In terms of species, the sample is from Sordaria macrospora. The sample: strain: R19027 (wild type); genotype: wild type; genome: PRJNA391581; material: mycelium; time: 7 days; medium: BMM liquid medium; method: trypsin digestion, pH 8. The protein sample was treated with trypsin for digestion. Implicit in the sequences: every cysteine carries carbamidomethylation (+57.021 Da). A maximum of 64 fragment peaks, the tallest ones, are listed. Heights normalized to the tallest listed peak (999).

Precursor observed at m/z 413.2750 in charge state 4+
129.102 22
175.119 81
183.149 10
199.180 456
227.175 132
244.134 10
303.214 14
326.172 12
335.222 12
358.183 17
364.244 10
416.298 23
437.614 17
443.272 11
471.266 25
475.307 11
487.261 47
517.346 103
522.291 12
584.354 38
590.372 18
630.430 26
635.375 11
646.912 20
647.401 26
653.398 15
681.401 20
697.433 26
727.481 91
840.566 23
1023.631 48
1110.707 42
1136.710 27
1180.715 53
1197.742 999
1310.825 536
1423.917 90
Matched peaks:
175.12,y1 +R
303.21,y2 +K
416.30,y3 +I
517.35,y4 +T
630.43,y5 +I
727.48,y6 +P
364.24,y6(2+)
840.57,y7 +L
1110.71,y9 +NR
1197.74,y10 +S
1310.83,y11 +I
437.61,y11(3+)
1423.92,y12 +L
475.31,y12(3+)
227.18,b2 +LL
1180.72,y10-NH3
590.37,y10-H2O(2+)
646.91,y11-H2O(2+)
647.40,y11-NH3(2+)
199.18,a2
358.18,SNR internal
471.27,ISNR internal
Proposed peptides:
  LLLISNRLPITIKR (confident)
PTMs: none | Formula: C76H140N22O18 | Mass error: -0.4 ppm | Matched intensity: 90% | Source protein: Trehalose-6-phosphate synthase (SMACR_06043, A0A8S8ZHB7) | Species: Sordaria macrospora | Order not shown by the fragments: N6-R7